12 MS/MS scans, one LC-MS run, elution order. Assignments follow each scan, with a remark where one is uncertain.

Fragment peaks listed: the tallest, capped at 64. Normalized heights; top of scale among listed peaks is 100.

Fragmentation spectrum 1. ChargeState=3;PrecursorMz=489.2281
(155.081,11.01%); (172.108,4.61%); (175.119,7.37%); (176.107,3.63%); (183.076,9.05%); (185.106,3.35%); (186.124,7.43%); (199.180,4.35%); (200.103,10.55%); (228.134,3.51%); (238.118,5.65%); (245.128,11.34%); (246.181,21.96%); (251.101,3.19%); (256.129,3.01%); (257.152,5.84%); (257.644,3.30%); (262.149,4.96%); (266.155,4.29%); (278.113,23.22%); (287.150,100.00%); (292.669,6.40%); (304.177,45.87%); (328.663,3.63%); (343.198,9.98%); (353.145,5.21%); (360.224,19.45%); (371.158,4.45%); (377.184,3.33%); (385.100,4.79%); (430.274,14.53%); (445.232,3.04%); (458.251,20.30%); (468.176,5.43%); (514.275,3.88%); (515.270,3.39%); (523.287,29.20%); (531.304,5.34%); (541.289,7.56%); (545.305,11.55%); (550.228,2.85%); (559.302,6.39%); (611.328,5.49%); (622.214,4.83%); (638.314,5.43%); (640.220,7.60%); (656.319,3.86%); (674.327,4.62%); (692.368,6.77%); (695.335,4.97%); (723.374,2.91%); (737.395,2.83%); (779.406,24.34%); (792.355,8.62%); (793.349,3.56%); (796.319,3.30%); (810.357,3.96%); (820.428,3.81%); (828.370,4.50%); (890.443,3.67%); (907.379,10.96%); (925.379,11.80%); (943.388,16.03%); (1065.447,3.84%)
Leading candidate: none found

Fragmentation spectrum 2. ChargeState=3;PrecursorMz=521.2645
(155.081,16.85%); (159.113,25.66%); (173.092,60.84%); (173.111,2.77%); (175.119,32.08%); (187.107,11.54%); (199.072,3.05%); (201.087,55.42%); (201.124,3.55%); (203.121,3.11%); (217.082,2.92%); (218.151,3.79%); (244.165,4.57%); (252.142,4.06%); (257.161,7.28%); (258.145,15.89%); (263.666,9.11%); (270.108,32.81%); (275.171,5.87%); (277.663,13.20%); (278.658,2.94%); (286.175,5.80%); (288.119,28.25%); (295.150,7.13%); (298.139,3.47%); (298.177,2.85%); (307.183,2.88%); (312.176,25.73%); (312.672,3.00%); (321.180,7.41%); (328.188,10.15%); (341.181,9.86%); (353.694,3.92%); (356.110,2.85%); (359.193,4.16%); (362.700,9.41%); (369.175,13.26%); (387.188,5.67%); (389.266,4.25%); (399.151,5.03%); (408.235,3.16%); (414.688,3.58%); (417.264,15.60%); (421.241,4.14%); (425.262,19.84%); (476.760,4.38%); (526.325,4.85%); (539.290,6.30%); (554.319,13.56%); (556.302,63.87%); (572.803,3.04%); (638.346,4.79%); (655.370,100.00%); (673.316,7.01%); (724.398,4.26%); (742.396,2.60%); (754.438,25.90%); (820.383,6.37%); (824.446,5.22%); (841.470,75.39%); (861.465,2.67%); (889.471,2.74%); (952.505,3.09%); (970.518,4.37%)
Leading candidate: RLFHSTFAT(-h2o)EDQK
Assignment confidence: 40%
Lower-ranked matches: RLFHSTFATED(-h2o)QK (30%); RLFHSTFATE(-h2o)DQK (15%)
Species: Cupriavidus metallidurans
Identified fragments under the best match:
| m/z | ion |
|---|---|
| 257.161 | y2-18 |
| 258.145 | y2-17 |
| 275.171 | y2 |
| 277.663 | b4^2 |
| 312.176 | b5-18^2 |
| 321.180 | b5^2 |
| 362.700 | b6-18^2 |
| 389.266 | a3 |
| 417.264 | b3 |
| 526.325 | a4 |
| 554.319 | b4 |
| 673.316 | y6 |
| 724.398 | b6-18 |
| 742.396 | b6 |
| 820.383 | y7 |
| 889.471 | b7 |

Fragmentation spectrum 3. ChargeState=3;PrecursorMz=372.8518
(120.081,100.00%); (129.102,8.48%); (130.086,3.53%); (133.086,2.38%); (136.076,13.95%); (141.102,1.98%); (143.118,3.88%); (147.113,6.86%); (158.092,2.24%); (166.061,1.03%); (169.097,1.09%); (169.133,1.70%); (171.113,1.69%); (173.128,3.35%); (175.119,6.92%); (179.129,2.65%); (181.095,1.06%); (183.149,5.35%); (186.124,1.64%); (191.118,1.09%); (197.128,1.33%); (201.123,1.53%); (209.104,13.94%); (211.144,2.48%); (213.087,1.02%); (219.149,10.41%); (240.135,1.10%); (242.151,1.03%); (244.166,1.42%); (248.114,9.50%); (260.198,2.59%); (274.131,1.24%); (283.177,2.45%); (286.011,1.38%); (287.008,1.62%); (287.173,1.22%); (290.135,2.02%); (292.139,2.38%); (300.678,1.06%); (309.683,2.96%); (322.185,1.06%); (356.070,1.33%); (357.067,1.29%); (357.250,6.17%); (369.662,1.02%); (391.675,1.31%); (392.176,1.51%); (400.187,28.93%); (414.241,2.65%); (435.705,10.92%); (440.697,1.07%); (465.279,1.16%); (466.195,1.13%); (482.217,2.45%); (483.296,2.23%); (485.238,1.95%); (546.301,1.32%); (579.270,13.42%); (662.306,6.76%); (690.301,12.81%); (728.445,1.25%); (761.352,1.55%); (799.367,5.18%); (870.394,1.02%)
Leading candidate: FVAHT(-h2o)PC(cam)FR
Assignment confidence: 90%
Chemical formula: C52H73N15O11S | Monoisotopic mass: 1115.5335 Da | Explained intensity: 64% | Bonds covered: 8 of 8 | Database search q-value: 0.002 | Species: Cupriavidus metallidurans
Identified fragments:
| m/z | ion |
|---|---|
| 120.081 | imm F |
| 143.118 | internal VA-28 |
| 158.092 | y1-17 |
| 171.113 | internal VA |
| 175.119 | y1 |
| 181.095 | internal T(-h2o)P |
| 209.104 | internal AH |
| 219.149 | a2 |
| 274.131 | internal AHT(-h2o)-18 |
| 290.135 | y4^2 |
| 292.139 | internal AHT(-h2o) |
| 322.185 | y2 |
| 391.675 | y6-17^2 |
| 400.187 | y6^2 |
| 435.705 | y7^2 |
| 482.217 | y3 |
| 485.238 | y8^2 |
| 579.270 | y4 |
| 662.306 | y5 |
| 799.367 | y6 |
| 870.394 | y7 |

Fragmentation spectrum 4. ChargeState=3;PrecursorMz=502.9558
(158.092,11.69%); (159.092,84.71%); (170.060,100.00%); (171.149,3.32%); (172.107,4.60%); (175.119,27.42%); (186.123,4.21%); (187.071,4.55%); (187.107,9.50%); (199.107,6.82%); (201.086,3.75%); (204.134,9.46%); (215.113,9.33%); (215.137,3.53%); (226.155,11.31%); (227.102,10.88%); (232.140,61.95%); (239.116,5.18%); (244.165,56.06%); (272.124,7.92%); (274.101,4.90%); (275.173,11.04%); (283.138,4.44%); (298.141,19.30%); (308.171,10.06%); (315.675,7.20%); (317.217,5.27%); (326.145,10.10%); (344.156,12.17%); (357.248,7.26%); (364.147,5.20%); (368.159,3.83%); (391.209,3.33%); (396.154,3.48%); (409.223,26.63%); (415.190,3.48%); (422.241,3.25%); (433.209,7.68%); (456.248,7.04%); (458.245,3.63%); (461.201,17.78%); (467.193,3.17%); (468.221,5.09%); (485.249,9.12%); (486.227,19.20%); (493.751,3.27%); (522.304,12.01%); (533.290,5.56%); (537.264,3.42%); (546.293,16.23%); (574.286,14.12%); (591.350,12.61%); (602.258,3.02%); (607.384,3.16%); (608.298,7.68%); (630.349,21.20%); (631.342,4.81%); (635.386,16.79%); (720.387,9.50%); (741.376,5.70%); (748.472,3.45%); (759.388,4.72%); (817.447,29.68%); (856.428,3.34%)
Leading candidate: (cam)-IHTLIIEPSEGLK
Assignment confidence: 40%
Lower-ranked matches: IH(cam)TLIIEPSEGLK (30%)
Identified fragments under the best match:
| m/z | ion |
|---|---|
| 308.171 | b2 |
| 315.675 | y6^2 |
| 317.217 | y3 |
| 391.209 | b3-18 |
| 409.223 | b3 |
| 522.304 | b4 |
| 533.290 | y5 |
| 591.350 | y11-18^2 |
| 630.349 | y6 |
| 635.386 | b5 |
| 741.376 | y7-18 |
| 748.472 | b6 |
| 759.388 | y7 |

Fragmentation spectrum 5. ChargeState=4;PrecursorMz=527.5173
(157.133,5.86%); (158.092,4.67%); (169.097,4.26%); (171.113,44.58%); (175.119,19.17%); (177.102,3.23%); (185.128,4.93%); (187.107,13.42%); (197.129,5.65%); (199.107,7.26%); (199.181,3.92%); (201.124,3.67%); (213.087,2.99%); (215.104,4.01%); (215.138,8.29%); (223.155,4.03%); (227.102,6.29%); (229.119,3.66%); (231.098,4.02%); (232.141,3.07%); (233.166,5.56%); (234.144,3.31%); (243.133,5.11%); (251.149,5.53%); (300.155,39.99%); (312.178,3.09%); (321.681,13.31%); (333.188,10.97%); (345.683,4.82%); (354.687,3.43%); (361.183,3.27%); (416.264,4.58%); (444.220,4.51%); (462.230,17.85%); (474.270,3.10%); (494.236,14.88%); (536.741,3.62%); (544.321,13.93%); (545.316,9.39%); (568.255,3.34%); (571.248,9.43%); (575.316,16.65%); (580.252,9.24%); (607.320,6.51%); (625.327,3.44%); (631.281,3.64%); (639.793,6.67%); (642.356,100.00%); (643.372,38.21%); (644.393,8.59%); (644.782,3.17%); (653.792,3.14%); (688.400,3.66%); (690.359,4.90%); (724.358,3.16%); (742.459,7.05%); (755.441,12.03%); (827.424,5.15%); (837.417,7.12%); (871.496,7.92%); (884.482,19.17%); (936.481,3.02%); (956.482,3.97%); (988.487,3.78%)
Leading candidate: DVYAK(cam)DHGESFLLLETGR
Assignment confidence: 45%
Lower-ranked matches: DVYAKDH(cam)GESFLLLETGR (15%); (cam)-DVYAKDHGESFLLLETGR (5%)
Identified fragments under the best match:
| m/z | ion |
|---|---|
| 158.092 | y1-17 |
| 175.119 | y1 |
| 187.107 | a2 |
| 215.104 | b2 |
| 232.141 | y2 |
| 333.188 | y3 |
| 444.220 | y4-18 |
| 462.230 | y4 |
| 536.741 | b9^2 |
| 571.248 | b10-18^2 |
| 575.316 | y5 |
| 580.252 | b10^2 |
| 644.782 | b11-18^2 |
| 653.792 | b11^2 |
| 688.400 | y6 |

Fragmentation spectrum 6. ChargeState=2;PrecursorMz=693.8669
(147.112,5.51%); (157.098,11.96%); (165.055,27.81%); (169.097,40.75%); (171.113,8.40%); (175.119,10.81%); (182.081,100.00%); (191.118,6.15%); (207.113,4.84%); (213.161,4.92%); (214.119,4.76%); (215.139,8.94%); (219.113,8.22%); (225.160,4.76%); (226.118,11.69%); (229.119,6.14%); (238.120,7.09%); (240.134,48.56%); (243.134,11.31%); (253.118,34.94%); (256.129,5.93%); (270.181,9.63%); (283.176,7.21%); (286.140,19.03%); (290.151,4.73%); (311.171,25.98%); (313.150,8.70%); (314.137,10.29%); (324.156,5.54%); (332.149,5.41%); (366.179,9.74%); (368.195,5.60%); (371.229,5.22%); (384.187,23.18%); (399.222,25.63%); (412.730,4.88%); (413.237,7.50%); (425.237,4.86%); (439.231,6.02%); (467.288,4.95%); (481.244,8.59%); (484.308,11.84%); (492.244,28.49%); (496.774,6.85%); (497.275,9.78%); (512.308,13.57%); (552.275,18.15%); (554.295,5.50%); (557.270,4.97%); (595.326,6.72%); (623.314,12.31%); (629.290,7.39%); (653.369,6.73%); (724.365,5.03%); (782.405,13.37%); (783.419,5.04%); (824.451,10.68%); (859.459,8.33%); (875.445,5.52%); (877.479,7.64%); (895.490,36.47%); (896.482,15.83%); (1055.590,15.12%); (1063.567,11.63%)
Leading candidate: LGVELPSAGAPAAAY
Assignment confidence: 99%
Chemical formula: C63H99N15O20 | Monoisotopic mass: 1385.7191 Da | Explained intensity: 55% | Bonds covered: 9 of 14 | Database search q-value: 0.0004 | Species: Cupriavidus metallidurans
Identified fragments:
| m/z | ion |
|---|---|
| 171.113 | b2 |
| 182.081 | y1 |
| 214.119 | internal AAA |
| 226.118 | internal GAP |
| 238.120 | internal PSA-18 |
| 240.134 | internal APA |
| 253.118 | y2 |
| 256.129 | internal PSA |
| 270.181 | b3 |
| 286.140 | internal GVE |
| 311.171 | internal APAA |
| 313.150 | internal PSAG |
| 324.156 | y3 |
| 371.229 | a4 |
| 384.187 | internal PSAGA |
| 399.222 | b4 |
| 481.244 | internal PSAGAP |
| 492.244 | y5 |
| 512.308 | b5 |
| 824.451 | b9 |
| 877.479 | b10-18 |
| 895.490 | b10 |
| 1063.567 | b12 |

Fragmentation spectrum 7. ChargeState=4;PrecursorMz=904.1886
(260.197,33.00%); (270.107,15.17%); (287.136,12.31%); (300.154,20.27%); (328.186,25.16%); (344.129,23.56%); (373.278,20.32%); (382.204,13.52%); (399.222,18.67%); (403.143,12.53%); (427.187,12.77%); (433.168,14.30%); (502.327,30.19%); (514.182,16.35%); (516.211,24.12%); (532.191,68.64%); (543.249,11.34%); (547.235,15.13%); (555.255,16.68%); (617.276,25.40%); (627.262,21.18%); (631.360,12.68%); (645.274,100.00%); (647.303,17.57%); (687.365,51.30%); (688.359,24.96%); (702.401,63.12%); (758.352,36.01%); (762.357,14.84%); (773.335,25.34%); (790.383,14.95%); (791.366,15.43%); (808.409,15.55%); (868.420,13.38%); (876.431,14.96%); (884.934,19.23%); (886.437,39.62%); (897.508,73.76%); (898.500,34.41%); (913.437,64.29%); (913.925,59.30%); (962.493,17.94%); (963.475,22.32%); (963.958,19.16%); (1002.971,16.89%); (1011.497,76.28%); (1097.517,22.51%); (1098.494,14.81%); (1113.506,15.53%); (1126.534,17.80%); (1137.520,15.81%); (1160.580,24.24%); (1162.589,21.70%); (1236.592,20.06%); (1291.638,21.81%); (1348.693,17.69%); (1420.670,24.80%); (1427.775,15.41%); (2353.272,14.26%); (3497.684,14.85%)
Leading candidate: VLN(deam)ALDEKFEMETAPVGGAGYEAEGHPLPDNTLK
Assignment confidence: 85%
Chemical formula: C159H245N39O55S | Monoisotopic mass: 3612.7294 Da | Explained intensity: 29% | Bonds covered: 11 of 33 | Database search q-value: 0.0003 | Species: Cupriavidus metallidurans
Identified fragments:
| m/z | ion |
|---|---|
| 260.197 | y2 |
| 300.154 | internal LN(deam)A |
| 328.186 | b3 |
| 399.222 | b4 |
| 687.365 | y6 |
| 884.934 | y17^2 |
| 897.508 | y8 |
| 913.437 | y18^2 |
| 1011.497 | y20^2 |
| 1097.517 | b21^2 |
| 1160.580 | b10 |
| 1420.670 | b12 |

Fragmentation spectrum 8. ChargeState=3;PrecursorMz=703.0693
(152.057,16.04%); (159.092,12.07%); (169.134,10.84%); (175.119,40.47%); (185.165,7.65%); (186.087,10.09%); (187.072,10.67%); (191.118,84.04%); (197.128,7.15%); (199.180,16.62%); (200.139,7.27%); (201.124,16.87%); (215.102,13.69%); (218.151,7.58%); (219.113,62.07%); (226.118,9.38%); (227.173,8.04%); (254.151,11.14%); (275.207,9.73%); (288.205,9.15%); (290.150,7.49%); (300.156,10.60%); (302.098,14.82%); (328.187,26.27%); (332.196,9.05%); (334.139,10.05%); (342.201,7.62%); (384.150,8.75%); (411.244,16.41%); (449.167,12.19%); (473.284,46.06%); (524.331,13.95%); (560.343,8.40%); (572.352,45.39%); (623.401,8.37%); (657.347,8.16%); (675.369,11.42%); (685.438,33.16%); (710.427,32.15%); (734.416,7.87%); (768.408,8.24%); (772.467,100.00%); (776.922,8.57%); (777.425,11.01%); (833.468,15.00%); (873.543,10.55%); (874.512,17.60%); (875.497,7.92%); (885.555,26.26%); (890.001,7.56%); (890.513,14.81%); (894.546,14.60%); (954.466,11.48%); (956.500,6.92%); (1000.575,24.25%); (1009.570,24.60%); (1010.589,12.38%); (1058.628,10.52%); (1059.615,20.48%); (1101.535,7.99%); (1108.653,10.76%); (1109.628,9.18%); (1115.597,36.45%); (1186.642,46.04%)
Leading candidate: VDILINSDKVDALSVIVHR selected as M+1
Assignment confidence: 99%
Chemical formula: C93H160N26O29 | Monoisotopic mass: 2105.1845 Da | Explained intensity: 24% | Bonds covered: 12 of 18 | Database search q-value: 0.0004 | Species: Cupriavidus metallidurans
Identified fragments:
| m/z | ion |
|---|---|
| 175.119 | y1 |
| 215.102 | b2 |
| 254.151 | y4-17^2 |
| 300.156 | internal DAL |
| 328.187 | b3 |
| 342.201 | internal DIL |
| 411.244 | y3 |
| 524.331 | y4 |
| 623.401 | y5 |
| 710.427 | y6 |
| 768.408 | y14-17^2 |
| 776.922 | y14^2 |
| 777.425 | y14^2 M+1 |
| 833.468 | y15^2 |
| 890.001 | y16^2 |
| 894.546 | y8 |
| 1009.570 | y9 |
| 1108.653 | y10 |

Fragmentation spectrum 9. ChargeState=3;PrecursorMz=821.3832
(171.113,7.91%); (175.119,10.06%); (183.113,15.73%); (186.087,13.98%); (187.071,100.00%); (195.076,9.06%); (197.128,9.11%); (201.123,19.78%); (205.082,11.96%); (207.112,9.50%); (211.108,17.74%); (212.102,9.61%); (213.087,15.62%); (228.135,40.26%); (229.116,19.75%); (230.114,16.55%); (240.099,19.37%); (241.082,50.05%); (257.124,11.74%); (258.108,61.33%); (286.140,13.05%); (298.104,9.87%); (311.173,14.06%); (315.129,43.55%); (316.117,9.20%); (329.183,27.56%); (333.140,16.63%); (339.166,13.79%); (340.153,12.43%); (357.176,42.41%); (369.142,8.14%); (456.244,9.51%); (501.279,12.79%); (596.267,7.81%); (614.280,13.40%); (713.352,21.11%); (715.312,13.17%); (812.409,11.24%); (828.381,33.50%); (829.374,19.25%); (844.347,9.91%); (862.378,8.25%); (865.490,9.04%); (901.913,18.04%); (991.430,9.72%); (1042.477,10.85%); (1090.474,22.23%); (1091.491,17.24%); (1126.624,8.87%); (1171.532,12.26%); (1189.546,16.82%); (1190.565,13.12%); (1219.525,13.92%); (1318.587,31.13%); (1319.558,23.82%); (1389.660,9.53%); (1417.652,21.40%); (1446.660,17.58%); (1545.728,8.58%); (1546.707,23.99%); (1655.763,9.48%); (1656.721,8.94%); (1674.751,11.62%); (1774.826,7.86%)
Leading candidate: AN(deam)AVQEVVEAARGDDEFVEVQEG
Assignment confidence: 40%
Identified fragments:
| m/z | ion |
|---|---|
| 171.113 | internal AV |
| 187.071 | b2 |
| 201.123 | internal EV-28 |
| 205.082 | y2 |
| 211.108 | internal EV-18 |
| 228.135 | internal VQ |
| 229.116 | internal EV |
| 230.114 | a3 |
| 240.099 | b3-18 |
| 241.082 | b3-17 |
| 258.108 | b3 |
| 286.140 | internal N(deam)AV |
| 315.129 | y3-18 |
| 316.117 | y3-17 |
| 329.183 | a4 |
| 333.140 | y3 |
| 339.166 | b4-18 |
| 340.153 | b4-17 |
| 357.176 | b4 |
| 456.244 | internal VQEV |
| 596.267 | b6-18 |
| 614.280 | b6 |
| 713.352 | b7 |
| 812.409 | b8 |
| 828.381 | b16^2 |
| 901.913 | b17^2 |
| 1655.763 | b16 |

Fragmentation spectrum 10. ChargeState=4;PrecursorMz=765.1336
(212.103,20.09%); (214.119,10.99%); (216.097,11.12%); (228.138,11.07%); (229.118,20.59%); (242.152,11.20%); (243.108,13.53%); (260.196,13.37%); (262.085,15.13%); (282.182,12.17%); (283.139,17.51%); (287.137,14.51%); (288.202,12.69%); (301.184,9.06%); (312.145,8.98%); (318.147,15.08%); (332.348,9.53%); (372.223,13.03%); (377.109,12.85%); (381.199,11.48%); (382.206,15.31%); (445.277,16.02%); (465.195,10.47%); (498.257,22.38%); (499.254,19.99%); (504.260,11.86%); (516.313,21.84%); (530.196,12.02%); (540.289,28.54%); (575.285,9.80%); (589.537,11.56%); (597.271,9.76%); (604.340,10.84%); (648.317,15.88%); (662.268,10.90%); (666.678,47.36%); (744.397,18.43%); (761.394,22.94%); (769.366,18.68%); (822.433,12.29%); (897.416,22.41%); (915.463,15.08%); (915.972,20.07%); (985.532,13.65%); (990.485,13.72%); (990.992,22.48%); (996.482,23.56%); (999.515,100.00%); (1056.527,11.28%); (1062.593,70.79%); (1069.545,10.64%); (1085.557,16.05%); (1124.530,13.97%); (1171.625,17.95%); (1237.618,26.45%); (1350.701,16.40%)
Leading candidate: GIM(ox)N(deam)DIASAGIPANVEHLLQVQNDHLDR
Assignment confidence: 55%
Lower-ranked matches: GIM(ox)NDIASAGIPANVEHLLQVQNDHLDR selected as M+1 (35%)
Species: Cupriavidus metallidurans
Identified fragments under the best match:
| m/z | ion |
|---|---|
| 216.097 | internal SAG |
| 242.152 | internal AGI |
| 282.182 | internal IPA |
| 283.139 | internal PAN |
| 287.137 | internal ASAG |
| 318.147 | b3 |
| 382.206 | internal PANV |
| 530.196 | b5-18 |
| 540.289 | y4 |
| 666.678 | y17^3 |
| 744.397 | y12^2 |
| 769.366 | y6 |
| 897.416 | y7 |
| 915.463 | y15^2 |
| 915.972 | y15^2 M+1 |
| 990.992 | y17-17^2 |
| 996.482 | y8 |
| 999.515 | y17^2 |
| 1124.530 | y9 |
| 1237.618 | y10 |
| 1350.701 | y11 |

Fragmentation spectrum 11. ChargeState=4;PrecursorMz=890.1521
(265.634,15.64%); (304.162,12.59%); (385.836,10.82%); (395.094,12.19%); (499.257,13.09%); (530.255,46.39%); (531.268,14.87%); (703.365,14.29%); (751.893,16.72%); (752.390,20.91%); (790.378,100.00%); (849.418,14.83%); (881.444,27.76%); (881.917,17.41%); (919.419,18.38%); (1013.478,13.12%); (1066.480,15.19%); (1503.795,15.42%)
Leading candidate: YDGTTMTVDFKPEHDSVWFAYFEPYPEER selected as M+1
Assignment confidence: 60%
Identified fragments:
| m/z | ion |
|---|---|
| 265.634 | y4^2 |
| 304.162 | y2 |
| 530.255 | y4 |
| 790.378 | y6 |
| 919.419 | y7 |
| 1066.480 | y8 |

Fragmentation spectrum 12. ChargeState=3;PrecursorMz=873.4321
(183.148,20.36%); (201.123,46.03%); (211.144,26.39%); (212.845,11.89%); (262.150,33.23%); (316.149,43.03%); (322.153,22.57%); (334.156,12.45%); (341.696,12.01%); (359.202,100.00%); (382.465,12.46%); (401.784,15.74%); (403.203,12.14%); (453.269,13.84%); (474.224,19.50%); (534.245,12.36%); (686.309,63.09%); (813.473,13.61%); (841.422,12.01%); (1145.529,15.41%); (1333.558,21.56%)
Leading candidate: SIDILAYGEPLIEFNQQPDDPSR selected as M+1
Assignment confidence: 85%
Chemical formula: C116H177N29O40 | Monoisotopic mass: 2616.2708 Da | Explained intensity: 68% | Bonds covered: 6 of 22 | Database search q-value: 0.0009 | Species: Cupriavidus metallidurans
Identified fragments:
| m/z | ion |
|---|---|
| 183.148 | internal PL-28 |
| 201.123 | b2 |
| 211.144 | internal PL |
| 262.150 | y2 |
| 316.149 | b3 |
| 359.202 | y3 |
| 453.269 | internal EPLI |
| 474.224 | y4 |
| 686.309 | y6 |

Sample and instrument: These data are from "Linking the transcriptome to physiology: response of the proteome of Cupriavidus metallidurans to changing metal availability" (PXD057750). The sample was taken from Cupriavidus metallidurans CH34. Conditions of this sample: medium: Tris-buffered mineral salt medium with sodium gluconate. Proteolysis was carried out with trypsin. Fragmentation: HCD; instrument: Orbitrap Exploris 480.